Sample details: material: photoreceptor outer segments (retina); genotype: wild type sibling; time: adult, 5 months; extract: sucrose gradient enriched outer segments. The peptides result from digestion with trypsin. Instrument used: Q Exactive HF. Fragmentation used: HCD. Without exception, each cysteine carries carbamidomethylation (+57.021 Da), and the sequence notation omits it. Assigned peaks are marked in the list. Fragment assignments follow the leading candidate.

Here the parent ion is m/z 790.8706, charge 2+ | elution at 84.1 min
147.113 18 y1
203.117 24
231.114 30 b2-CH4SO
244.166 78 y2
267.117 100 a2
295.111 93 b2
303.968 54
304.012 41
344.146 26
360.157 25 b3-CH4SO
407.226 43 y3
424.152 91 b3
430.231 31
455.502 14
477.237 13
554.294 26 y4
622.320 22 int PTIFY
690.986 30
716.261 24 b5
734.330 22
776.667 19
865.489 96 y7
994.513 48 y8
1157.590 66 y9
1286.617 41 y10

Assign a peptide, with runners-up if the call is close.
M(+15.99)FEYEPTIFYPK [99%]

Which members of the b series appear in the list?
b2, b3 and b5.